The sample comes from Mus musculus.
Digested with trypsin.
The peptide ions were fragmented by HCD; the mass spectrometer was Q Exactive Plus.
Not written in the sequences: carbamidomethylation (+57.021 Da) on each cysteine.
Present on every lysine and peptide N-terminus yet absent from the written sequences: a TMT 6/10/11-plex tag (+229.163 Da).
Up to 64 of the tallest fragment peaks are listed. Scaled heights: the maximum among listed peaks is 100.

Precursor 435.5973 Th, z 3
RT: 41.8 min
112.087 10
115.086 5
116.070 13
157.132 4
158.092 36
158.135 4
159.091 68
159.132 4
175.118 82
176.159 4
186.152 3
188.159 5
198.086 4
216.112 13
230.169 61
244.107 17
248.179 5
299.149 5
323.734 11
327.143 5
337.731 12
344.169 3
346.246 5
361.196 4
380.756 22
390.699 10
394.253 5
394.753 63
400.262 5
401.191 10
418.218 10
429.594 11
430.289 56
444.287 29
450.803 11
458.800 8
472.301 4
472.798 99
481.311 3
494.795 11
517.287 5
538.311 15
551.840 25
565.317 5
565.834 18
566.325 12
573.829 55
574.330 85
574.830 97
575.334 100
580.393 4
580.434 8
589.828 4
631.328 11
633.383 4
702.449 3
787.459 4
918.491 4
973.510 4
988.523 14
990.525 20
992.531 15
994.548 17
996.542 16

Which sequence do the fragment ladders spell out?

With m/z 435.5973 and charge 3+, the precursor has a neutral mass of 1303.770 Da.

y ions in order from the C-terminus, measured from water plus a proton (19.018):
y1 175.118: +156.100 = R
y2 361.196: +186.078 = W
y3 418.218: +57.022 = G
y4 517.287: +99.069 = V
y5 631.328: +114.041 = N
Subtract the last y ion from the whole peptide (MH+): 673.45 = possibly K(+229.16) + S, after taking off the terminal +229.16 (order not shown)

Result: <gap 673.45>NVGWR, incomplete where a mass is shown.

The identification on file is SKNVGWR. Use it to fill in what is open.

[+229.1629]-SK[+229.1629] weighs 673.453, for the gap of 673.45.
Calculated mass 1303.777 Da; observed 1303.770 Da.

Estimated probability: 0.99
Explained peaks:
y1	175.118
y2	361.196
y3	418.218
y4	517.287
y5	631.328
y6++	494.795
b2++	337.731
b3++	394.753
b4++	444.287
b5++	472.798
b6++	565.834
y1-NH3	158.092
y2-NH3	344.169
y3-NH3	401.191
parent-H2O+++	429.594
R-NH3 immonium	112.087
W immonium	159.091
cleaved tag	230.169